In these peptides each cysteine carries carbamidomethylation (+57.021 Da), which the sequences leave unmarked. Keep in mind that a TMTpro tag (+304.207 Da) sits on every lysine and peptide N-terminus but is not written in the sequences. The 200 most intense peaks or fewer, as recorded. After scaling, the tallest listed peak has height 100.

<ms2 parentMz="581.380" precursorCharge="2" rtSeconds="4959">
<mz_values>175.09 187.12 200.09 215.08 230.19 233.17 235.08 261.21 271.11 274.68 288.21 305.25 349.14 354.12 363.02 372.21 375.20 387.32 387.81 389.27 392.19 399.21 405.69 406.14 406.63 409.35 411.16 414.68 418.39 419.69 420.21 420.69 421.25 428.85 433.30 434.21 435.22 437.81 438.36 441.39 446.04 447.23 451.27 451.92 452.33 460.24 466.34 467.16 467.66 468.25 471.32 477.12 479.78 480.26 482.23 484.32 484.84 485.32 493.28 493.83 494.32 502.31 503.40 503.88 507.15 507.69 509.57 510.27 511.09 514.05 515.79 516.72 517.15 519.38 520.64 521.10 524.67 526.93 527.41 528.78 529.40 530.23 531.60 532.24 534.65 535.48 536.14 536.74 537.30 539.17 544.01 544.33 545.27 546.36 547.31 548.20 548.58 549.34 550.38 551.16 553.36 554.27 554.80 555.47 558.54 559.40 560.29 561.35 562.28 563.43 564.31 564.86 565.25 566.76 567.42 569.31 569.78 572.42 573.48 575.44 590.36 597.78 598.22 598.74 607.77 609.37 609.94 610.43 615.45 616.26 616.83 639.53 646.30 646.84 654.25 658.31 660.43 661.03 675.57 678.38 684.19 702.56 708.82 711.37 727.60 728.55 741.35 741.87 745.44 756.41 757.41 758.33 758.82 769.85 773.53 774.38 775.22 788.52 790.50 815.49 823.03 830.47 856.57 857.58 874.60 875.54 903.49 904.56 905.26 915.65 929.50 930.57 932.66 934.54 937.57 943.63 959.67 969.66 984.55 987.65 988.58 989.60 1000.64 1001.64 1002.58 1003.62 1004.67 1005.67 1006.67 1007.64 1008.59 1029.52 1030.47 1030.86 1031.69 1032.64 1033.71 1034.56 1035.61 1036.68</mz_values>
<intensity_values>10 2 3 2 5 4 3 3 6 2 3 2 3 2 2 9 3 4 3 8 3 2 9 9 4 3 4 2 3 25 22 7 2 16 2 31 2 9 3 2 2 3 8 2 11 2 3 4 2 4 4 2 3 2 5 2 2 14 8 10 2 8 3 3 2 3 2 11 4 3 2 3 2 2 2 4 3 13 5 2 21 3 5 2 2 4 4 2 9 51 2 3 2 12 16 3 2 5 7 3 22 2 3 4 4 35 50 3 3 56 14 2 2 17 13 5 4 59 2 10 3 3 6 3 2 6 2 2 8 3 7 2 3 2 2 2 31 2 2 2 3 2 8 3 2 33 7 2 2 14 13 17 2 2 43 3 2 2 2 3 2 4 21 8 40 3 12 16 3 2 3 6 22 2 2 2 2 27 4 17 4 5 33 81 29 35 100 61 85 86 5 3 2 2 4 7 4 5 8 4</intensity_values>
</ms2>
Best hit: EILLTLR (99%)
Modifications: only the fixed ones
Calculated mass: 1160.7453 Da
Bonds covered: 6 of 6
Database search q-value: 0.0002
Fragment matches:
  572.42 prec-H2O^2+
  773.53 b4
  874.60 b5
  728.55 y6
  660.43 b3
  434.21 b1
  969.66 b6-H2O
  856.57 b5-H2O
  529.40 b2-H2O
  987.65 b6
  547.31 b2
  485.32 y4-NH3
  175.09 y1
  372.21 y3-NH3
  857.58 b5-H2O 13C
  615.45 y5
  502.31 y4
  389.27 y3
  988.58 b6 13C
  548.20 b2 13C
  288.21 y2
  875.54 b5 13C
  774.38 b4 13C
  530.23 b2-H2O 13C
  616.26 y5 13C
  503.40 y4 13C
  435.22 b1 13C
  519.38 a2

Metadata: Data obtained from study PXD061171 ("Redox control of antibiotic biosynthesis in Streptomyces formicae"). The sample was prepared from Streptomyces formicae. Experimental condition: material: whole-cell biomass; medium: SFM agar; time: 5 days growth. Proteolysis was carried out with trypsin. Recorded with CID fragmentation (instrument: Orbitrap Eclipse). Fragment masses are of low resolution, good to about 0.5 m/z.